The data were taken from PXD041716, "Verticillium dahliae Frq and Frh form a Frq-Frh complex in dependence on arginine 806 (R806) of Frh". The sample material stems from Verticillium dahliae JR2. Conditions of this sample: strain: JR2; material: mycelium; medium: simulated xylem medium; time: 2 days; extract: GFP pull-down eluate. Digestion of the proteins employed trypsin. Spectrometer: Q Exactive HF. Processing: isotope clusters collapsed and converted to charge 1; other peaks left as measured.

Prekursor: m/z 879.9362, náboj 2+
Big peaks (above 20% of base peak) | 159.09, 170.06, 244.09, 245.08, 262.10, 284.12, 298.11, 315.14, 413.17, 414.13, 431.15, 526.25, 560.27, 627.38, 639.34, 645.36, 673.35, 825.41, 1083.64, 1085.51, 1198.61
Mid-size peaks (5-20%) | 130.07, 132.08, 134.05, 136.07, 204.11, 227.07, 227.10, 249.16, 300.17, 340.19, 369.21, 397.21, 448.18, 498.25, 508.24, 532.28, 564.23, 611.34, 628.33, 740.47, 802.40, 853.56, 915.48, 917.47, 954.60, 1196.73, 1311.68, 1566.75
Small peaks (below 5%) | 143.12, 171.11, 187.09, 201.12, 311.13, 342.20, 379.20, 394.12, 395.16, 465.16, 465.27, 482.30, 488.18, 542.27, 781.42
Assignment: YLGPEIPAEDLLWQD (firm, 99%)
PTMs: none
Chemical formula: C82H119N17O26
Error: +3.8 ppm
Bond coverage: 7 of 14
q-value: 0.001
Organism: Verticillium dahliae
Neutral mass: 1757.858 Da
Annotation: y1 (134.05); Y immonium (136.07); internal LG-CO (143.12); W immonium (159.09); internal LG (171.11); internal PE (227.10); y2-H2O (244.09); y2-NH3 (245.08); a2 (249.16); y2 (262.10); internal GPE (284.12); internal LW (300.17); internal WQ (315.14); internal PEI (340.19); internal DLL (342.20); internal LGPE (397.21); internal PAED (413.17); y3-NH3 (431.15); y3 (448.18); internal PAEDL (526.25); a5 (532.28); b5-H2O (542.27); b5 (560.27); a6 (645.36); b6 (673.35); b10 (1085.51); b11 (1198.61); b12 (1311.68)